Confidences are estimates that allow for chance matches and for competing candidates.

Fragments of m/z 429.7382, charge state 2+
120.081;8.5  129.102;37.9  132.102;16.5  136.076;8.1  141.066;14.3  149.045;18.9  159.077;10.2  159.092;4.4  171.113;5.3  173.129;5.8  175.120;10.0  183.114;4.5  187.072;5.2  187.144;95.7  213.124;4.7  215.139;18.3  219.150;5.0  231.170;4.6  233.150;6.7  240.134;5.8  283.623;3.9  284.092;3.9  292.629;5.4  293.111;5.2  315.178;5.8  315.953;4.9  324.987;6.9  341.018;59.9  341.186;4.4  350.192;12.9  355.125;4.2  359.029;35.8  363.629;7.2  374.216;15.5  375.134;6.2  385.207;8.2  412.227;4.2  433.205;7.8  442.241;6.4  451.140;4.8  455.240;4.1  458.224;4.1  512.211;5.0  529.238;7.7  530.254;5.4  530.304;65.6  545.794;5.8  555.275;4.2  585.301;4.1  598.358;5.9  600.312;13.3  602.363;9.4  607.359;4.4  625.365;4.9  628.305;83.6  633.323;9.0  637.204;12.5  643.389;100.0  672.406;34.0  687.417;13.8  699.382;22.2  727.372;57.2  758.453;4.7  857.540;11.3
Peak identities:
ion	m/z
y1	132.102
a2	159.077
b2	187.072
y2	231.170
EGRV internal	442.241
y5-NH3	598.358
a6	600.312
b6	628.305
y6	672.406
a7	699.382
b7	727.372
Peptide call: GEGRVEVL
Reliability: moderate, 75%
Lower-ranked matches: n/a

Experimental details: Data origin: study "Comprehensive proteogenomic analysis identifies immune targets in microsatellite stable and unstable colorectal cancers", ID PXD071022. The sample under study is from Homo sapiens. Sample conditions: material: primary tumor tissue (colon); clinical group: colorectal adenocarcinoma; extract: HLA class I peptides (W6/32 immunoprecipitation). The samples were not digested with a protease. Data were collected on Orbitrap Ascend.